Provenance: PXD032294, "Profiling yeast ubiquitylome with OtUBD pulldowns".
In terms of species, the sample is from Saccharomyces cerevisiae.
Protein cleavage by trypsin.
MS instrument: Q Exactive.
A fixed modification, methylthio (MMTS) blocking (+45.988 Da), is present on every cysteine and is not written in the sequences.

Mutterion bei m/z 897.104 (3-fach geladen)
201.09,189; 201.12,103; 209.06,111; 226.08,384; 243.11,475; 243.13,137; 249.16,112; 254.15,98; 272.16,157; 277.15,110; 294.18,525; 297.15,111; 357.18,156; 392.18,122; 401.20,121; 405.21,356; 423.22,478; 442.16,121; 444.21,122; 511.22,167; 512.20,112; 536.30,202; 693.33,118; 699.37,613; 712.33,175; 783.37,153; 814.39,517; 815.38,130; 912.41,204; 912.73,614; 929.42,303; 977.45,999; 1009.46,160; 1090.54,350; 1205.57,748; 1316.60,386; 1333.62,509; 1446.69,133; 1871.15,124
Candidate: NQNTASIAELNSLQDIYDYLEFK (99%)
Modified residues: none | Chemical formula: C119H181N29O42 | Theoretical neutral mass: 2688.2919 Da | Intensity explained: 87% | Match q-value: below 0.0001 | From protein: Transcription elongation factor SPT6 (SPT6, P23615) | Taxon: Saccharomyces cerevisiae | Precursor neutral mass: 2688.290 Da | Order not fixed by the main ion series: N1-Q2, N3-E9, L10-S12, F22-K23
Annotation: [(977.45, "y7"), (1205.57, "y9"), (699.37, "y5"), (294.18, "y2"), (814.39, "y6"), (1333.62, "y10"), (423.22, "y3"), (243.11, "b2"), (1316.60, "y10-NH3"), (226.08, "b2-NH3"), (405.21, "y3-H2O"), (1090.54, "y8"), (929.42, "b9"), (912.41, "b9-NH3"), (536.30, "y4"), (201.09, "int. AE"), (712.33, "b7-NH3"), (511.22, "b5-H2O"), (272.16, "int. ASI"), (357.18, "int. ELN"), (783.37, "b8-NH3"), (243.13, "int. EL"), (1446.69, "y11"), (815.38, "y13-H2O++"), (392.18, "int. DIY"), (444.21, "int. ELNS"), (442.16, "int. YDY"), (401.20, "int. SIAE"), (512.20, "b5-NH3"), (277.15, "y2-NH3"), (201.12, "int. SI"), (254.15, "int. ASI-H2O")]